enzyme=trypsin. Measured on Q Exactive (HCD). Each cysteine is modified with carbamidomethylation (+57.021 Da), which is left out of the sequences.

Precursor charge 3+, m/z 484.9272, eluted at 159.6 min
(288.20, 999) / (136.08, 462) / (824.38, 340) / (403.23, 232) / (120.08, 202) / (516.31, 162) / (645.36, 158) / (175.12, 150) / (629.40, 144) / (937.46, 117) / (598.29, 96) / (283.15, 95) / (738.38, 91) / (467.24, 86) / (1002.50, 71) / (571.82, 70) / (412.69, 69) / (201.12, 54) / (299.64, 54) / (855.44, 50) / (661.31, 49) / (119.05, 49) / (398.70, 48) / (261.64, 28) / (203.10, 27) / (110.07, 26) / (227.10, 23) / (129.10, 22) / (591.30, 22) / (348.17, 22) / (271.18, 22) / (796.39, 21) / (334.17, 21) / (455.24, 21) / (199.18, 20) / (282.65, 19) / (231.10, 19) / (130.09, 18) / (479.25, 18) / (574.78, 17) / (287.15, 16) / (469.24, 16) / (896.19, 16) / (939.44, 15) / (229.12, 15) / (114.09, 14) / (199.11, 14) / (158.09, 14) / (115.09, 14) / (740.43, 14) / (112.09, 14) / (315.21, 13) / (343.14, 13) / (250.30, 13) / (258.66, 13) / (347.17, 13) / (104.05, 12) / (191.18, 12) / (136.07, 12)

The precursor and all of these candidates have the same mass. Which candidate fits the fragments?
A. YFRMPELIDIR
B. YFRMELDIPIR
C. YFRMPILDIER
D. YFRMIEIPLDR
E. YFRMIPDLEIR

A, that is, YFRMPELIDIR. The b and y ions that match come to 17 for A, 7 for B, 7 for C, 7 for D and 7 for E.

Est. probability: 99%
Annotation: 288.20 [y2]; 136.08 [imm(Y)]; 824.38 [b6]; 403.23 [y3]; 120.08 [imm(F)]; 516.31 [y4]; 645.36 [y10^2+]; 175.12 [y1]; 629.40 [y5]; 937.46 [b7]; 598.29 [b4]; 283.15 [a2]; 467.24 [b3]; 571.82 [y9^2+]; 412.69 [b6^2+]; 201.12 [internal ID-28]; 299.64 [b4^2+]; 227.10 [internal PE]; 348.17 [b5^2+]; 271.18 [y2-17]; 796.39 [a6]; 479.25 [p-17^3+]; 574.78 [b9-17^2+]; 469.24 [b7^2+]; 229.12 [internal ID]; 199.11 [internal PE-28]; 158.09 [y1-17]; 740.43 [y6-18]; 112.09 [imm(R-17)]; 315.21 [y5^2+]; 258.66 [y4^2+]; 104.05 [imm(M)]